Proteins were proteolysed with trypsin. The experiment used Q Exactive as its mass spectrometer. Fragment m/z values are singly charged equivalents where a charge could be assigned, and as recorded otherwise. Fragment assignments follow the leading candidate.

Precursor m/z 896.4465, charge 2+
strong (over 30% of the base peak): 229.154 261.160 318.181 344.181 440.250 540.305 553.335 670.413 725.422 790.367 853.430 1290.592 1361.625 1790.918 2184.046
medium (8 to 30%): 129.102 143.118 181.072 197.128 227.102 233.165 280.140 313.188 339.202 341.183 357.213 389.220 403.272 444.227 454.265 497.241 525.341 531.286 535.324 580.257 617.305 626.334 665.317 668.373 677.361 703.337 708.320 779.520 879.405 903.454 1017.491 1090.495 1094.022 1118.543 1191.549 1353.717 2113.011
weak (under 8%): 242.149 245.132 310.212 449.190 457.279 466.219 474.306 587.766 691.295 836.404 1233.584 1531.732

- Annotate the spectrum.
  y1-H2O+ = 129.102, a2+ = 233.165, GIA internal = 242.149, b2+ = 261.160, b3+ = 318.181, FGIA internal = 389.220, y4+ = 531.286, y6+ = 703.337, y7+ = 790.367, y8+ = 903.454, y9+ = 1017.491, y10+ = 1118.543, y12+ = 1290.592, y13+ = 1361.625, y15+ = 1531.732

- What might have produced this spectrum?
  LFGIAGDTNISGDQQQK
Estimated confidence: 99%

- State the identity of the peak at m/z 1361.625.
  What appears at m/z 1361.625 is y13+, namely the last 13 residues (AGDTNISGDQQQK), charge 1+.

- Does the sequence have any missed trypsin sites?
  None were missed.

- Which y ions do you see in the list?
  y4, y6, y7, y8, y9, y10, y12, y13 and y15.

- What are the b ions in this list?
  b2 and b3.